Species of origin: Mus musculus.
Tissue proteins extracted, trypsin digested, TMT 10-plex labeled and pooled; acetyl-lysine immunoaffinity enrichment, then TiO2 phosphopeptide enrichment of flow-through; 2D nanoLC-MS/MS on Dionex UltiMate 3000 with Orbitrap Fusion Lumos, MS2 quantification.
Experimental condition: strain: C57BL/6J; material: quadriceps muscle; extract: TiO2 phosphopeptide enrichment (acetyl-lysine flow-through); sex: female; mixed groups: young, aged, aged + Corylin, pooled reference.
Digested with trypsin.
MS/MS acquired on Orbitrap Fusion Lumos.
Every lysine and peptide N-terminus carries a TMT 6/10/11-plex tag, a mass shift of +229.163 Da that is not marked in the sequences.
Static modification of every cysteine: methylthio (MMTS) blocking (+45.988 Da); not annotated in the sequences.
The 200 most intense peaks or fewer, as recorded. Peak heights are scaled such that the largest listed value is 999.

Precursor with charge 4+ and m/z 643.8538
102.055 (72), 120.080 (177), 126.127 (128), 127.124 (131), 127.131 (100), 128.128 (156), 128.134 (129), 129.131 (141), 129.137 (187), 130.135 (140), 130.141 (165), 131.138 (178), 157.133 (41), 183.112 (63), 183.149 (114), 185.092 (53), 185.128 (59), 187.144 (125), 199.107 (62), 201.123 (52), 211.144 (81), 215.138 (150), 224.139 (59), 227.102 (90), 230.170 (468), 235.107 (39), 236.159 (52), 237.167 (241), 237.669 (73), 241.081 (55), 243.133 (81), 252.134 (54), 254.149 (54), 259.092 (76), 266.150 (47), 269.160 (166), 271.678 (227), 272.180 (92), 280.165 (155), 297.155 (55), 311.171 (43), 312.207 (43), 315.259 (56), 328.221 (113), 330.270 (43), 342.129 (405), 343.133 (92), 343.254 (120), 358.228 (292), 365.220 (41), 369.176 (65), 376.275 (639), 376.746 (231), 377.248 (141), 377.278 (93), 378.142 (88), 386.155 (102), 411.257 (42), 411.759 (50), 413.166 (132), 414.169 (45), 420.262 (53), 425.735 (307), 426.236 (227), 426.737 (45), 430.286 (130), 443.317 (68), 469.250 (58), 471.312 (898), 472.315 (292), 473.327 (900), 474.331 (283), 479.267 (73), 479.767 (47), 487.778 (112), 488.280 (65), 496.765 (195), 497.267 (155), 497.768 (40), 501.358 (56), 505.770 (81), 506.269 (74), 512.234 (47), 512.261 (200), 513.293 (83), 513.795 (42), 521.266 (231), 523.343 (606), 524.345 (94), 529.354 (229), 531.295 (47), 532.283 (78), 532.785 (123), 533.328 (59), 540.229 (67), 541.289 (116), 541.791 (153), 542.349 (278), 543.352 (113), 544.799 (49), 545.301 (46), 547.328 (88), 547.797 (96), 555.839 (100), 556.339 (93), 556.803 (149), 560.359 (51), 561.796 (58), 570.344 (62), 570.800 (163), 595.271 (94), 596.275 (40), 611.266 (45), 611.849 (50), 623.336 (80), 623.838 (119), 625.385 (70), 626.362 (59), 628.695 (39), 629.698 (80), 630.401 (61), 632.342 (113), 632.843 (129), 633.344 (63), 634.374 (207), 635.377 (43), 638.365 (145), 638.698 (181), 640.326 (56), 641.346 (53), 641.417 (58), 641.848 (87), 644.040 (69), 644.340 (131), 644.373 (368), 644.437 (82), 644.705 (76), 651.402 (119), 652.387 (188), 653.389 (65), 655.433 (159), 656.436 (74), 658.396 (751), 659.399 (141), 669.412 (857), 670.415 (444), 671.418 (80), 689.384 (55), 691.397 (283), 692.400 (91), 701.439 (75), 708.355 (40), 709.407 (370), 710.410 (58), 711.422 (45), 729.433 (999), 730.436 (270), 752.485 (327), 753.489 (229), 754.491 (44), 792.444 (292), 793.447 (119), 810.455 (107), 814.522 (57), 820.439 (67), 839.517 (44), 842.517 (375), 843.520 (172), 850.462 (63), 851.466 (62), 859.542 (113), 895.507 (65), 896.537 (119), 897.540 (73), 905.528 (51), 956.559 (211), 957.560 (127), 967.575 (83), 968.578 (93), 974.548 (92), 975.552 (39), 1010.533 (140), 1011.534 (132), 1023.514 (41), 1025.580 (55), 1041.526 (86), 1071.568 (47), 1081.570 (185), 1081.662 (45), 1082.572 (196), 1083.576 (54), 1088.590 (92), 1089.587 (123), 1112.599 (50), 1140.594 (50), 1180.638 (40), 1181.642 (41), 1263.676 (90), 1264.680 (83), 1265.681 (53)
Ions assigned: 376.275 is y1 | 473.327 is y2 | 237.167 is y2(2+) | 640.326 is y3 | 850.462 is y5 | 425.735 is y5(2+) | 469.250 is y6(2+) | 358.228 is b1 | 471.312 is b2 | 669.412 is b4 | 895.507 is b6 | 1010.533 is b7 | 1081.570 is b8 | 1180.638 is b9 | 542.349 is y3-H3PO4 | 271.678 is y3-H3PO4(2+) | 655.433 is y4-H3PO4 | 328.221 is y4-H3PO4(2+) | 752.485 is y5-H3PO4 | 376.746 is y5-H3PO4(2+) | 839.517 is y6-H3PO4 | 420.262 is y6-H3PO4(2+) | 896.537 is y7-H3PO4 | 967.575 is y8-H3PO4 | 651.402 is b4-H2O | 652.387 is b4-NH3 | 1263.676 is b10-H2O | 443.317 is a2 | 641.417 is a4 | 342.129 is internal-PED | 378.142 is internal-PLS[+79.9663] | 413.166 is internal-PEDA | 512.234 is internal-PEDAV | 540.229 is internal-PTPED | 611.266 is internal-PTPEDA | 102.055 is E immonium | 230.170 is tag ion | 126.127 is reporter ion | 127.124 is reporter ion | 127.131 is reporter ion | 128.128 is reporter ion | 128.134 is reporter ion | 129.131 is reporter ion | 129.137 is reporter ion | 130.135 is reporter ion | 130.141 is reporter ion | 131.138 is reporter ion | 237.669 is y2(2+)+i | 272.180 is y3-H3PO4(2+)+i | 343.133 is internal-PED+i | 377.248 is y5-H3PO4(2+)+i | 377.278 is y1+i | 414.169 is internal-PEDA+i | 426.236 is y5(2+)+i | 426.737 is y5(2+)+2i | 472.315 is b2+i | 474.331 is y2+i | 543.352 is y3-H3PO4+i | 653.389 is b4-NH3+i | 656.436 is y4-H3PO4+i | 670.415 is b4+i | 671.418 is b4+2i | 753.489 is y5-H3PO4+i | 754.491 is y5-H3PO4+2i | 851.466 is y5+i | 897.540 is y7-H3PO4+i | 968.578 is y8-H3PO4+i | 1011.534 is b7+i | 1082.572 is b8+i | 1083.576 is b8+2i | 1181.642 is b9+i | 1264.680 is b10-H2O+i | 1265.681 is b10-H2O+2i
Peptide: QIPTPEDAVTILAGSPLS[+79.9663]PK
Assignment confidence: 99%
Other candidates: none found
Modified residues: phosphorylation on S18; Elemental formula: C107[13C]8H193N24[15N]2O37P; Calculated mass: 2571.3967 Da; Error: -4.1 ppm; Matched intensity: 47%; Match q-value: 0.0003; Protein match: Nascent polypeptide-associated complex subunit alpha, muscle-specific form (Naca, P70670); Order taken from the database: P3-T4, P5-E6, T10-G14, P16-L17